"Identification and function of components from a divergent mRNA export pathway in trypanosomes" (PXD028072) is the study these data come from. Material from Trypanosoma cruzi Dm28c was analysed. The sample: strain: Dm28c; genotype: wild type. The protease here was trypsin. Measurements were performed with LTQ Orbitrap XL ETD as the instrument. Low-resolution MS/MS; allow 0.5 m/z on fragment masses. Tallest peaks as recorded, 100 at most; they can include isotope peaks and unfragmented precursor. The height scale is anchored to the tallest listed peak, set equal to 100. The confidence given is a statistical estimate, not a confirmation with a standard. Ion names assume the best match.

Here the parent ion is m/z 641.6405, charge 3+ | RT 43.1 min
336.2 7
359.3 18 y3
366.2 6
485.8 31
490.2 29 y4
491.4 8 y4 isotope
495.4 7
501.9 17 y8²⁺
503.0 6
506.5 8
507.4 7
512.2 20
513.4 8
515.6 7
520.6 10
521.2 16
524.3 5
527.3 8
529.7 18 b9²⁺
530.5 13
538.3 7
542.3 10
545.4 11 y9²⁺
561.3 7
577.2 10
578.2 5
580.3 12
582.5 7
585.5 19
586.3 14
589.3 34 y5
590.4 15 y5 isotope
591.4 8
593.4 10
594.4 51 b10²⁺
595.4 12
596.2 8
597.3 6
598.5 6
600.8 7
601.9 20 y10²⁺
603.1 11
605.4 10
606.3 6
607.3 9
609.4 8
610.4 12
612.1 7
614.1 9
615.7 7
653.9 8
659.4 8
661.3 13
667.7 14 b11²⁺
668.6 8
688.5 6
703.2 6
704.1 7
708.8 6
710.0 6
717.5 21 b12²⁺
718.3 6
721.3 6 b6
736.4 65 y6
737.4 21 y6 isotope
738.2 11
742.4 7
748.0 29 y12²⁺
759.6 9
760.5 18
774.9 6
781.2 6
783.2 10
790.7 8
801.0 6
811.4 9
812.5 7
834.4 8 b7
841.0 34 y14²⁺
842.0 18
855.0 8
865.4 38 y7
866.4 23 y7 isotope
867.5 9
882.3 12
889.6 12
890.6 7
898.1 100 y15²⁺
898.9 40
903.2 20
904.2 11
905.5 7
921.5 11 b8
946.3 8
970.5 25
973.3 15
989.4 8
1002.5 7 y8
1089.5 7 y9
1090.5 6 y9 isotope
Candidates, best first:
1. KNGEYELSHEFVMPSR: 99%
Modifications: none
Elemental formula: C84H127N23O27S
Calculated mass: 1921.8992 Da
Matched intensity: 45%
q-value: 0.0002
Species: Trypanosoma cruzi
Order not fixed by the main ion series: G3-E4, Y5-E6, P14-R16